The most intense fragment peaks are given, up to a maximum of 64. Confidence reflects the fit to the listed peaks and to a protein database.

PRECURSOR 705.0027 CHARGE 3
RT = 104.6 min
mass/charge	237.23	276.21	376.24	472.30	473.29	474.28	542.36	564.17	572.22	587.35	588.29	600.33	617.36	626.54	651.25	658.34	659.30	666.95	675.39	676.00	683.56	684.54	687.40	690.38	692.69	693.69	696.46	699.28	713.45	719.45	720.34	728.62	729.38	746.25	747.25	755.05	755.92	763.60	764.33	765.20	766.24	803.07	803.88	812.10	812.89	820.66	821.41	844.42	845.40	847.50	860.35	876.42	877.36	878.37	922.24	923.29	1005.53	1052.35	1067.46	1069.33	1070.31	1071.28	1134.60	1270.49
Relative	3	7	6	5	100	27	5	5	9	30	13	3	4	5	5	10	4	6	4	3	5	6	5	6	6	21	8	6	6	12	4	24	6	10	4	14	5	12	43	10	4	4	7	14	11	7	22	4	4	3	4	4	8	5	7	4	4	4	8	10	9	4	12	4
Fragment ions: 237.23 is y2^2; 376.24 is y1; 473.29 is y2; 474.28 is y2 iso1; 564.17 is b4; 587.35 is y3; 588.29 is y3 iso1; 651.25 is b5; 658.34 is y4; 659.30 is y4 iso1; 675.39 is y11^2; 719.45 is b13-H2O^2; 728.62 is b13^2; 746.25 is b6-H2O; 755.05 is b14-H2O^2; 763.60 is b14^2; 812.10 is b15-H2O^2; 844.42 is y6; 860.35 is b16-H2O^2; 922.24 is b8; 923.29 is b8 iso1; 1052.35 is b9-NH3; 1069.33 is b9; 1070.31 is b9 iso1
First choice: C(cam)DQC(cam)SLGTFSLDAANPK(tmt)
Certainty: confident
PTMs: carbamidomethylation on C1, carbamidomethylation on C4 and a TMT 6/10/11-plex tag on K17 | Molecular formula: C85[13C]4H142N23[15N]O31S2 | Theoretical neutral mass: 2111.9819 Da | Error: +2.1 ppm | Explained intensity: 53% | Cleavages seen: 10 of 16 | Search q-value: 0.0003 | Protein match: Laminin subunit alpha-5 (LAMA5, O15230) | Position in protein: 1607-1623 | Measured neutral mass: 2111.986 Da

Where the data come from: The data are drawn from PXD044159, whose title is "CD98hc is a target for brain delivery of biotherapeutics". The sample derives from Homo sapiens. The peptides come from proteins digested with trypsin. MS/MS on Orbitrap Fusion, fragmentation by CID. Fragment masses are of low resolution, good to about 0.5 m/z.